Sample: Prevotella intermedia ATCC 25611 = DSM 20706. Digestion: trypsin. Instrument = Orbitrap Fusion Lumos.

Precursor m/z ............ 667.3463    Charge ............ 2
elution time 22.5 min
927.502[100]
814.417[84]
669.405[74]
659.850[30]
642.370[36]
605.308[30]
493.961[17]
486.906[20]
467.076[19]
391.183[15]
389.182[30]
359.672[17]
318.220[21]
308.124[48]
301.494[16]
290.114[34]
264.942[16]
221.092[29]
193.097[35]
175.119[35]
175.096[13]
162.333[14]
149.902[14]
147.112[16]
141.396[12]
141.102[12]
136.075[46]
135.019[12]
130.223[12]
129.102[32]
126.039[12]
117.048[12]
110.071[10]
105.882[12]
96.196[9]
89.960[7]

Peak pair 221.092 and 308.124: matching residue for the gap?
It works out to 87.032, which fits serine (S) (residue mass 87.032).

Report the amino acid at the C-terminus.
R, arginine.

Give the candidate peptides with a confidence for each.
GYSVLGDTHTKR (prob. 99%)

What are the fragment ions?
- y1 +R, 175.12
- y5, 642.37
- y7 +GD, 814.42
- y8 +L, 927.50
- b2 +GY, 221.09
- b3 +S, 308.12
- b3-H2O, 290.11
- b4-H2O, 389.18
- a2, 193.10
- immonium H, 110.07
- immonium Y, 136.08

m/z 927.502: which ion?
What appears at m/z 927.502 is y8, namely the last 8 residues (LGDTHTKR), charge 1+.

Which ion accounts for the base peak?
m/z 927.502 is identified as y8, representing the last 8 residues (LGDTHTKR), charge 1+.

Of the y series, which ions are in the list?
y1, y5, y7 and y8.

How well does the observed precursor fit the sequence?
Compared with the calculated m/z (667.3466), the error amounts to -0.4 ppm.